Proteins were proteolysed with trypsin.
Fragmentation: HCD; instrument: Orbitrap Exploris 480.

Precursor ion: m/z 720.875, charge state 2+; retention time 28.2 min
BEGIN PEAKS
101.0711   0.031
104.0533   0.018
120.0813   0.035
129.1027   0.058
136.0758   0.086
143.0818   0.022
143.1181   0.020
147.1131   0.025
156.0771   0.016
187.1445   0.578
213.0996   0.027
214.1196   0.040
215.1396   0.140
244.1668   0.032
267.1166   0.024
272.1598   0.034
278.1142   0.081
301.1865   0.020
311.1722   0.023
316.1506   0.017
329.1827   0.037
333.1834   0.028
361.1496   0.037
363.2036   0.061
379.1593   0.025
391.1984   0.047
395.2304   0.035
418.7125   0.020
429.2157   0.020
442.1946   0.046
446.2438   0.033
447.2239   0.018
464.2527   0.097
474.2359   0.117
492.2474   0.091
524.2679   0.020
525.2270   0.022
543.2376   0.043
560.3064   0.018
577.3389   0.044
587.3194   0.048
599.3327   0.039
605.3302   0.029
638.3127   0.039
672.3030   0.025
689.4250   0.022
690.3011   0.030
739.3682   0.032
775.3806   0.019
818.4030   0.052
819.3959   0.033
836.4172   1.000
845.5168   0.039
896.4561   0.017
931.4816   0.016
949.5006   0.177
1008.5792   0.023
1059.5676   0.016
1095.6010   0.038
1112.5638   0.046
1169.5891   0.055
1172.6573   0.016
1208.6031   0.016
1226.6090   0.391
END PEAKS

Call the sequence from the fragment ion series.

The precursor's neutral mass is 1439.735 Da, given m/z 720.875 and charge 2+.

For the y series, read from the C-terminus and start from water plus a proton (19.018):
y1 147.1131: +128.0953 = K
y3 395.2304: +248.1173 = possibly F + T (order not shown)
y4 524.2679: +129.0375 = E
y5 638.3127: +114.0448 = N
y6 739.3682: +101.0555 = T
y7 836.4172: +97.0490 = P
y8 949.5006: +113.0834 = L/I
y9 1112.5638: +163.0632 = Y
y10 1169.5891: +57.0253 = G
y11 1226.6090: +57.0199 = G
What is left from the last y ion to MH+: 214.13 = possibly L/I + T (order not shown)

From a start of one proton (1.007), the b ions read from the N-terminal end:
b2 215.1396: +214.1323 = possibly L/I + T (order not shown)
b3 272.1598: +57.0202 = G
b4 329.1827: +57.0229 = G
b5 492.2474: +163.0647 = Y
b6 605.3302: +113.0828 = L/I

The steps fix <gap 214.1323>GGYLPTNE<gap 248.1173>K, where a mass stands for residues that they leave open. L = Leu or Ile.

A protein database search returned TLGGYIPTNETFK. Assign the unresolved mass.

214.1323 = TL (calculated 214.132)
248.1173 = TF (calculated 248.116)
Whole peptide: calculated 1439.730 Da, measured 1439.735.

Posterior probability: 99%
Identified fragments:
y1 147.1131
y3 395.2304
y4 524.2679
y5 638.3127
y6 739.3682
y7 836.4172
y7++ 418.7125
y8 949.5006
y9 1112.5638
y10 1169.5891
y11 1226.6090
b2 215.1396
b3 272.1598
b4 329.1827
b5 492.2474
b6 605.3302
y1-H2O 129.1027
y7-H2O 818.4030
y7-NH3 819.3959
y11-H2O 1208.6031
b4-H2O 311.1722
b5-H2O 474.2359
b6-H2O 587.3194
a2 187.1445
a3 244.1668
a4 301.1865
a5 464.2527
a6 577.3389
GGY internal 278.1142
LGGY internal 391.1984
PTNE internal 442.1946
F immonium 120.0813
Y immonium 136.0758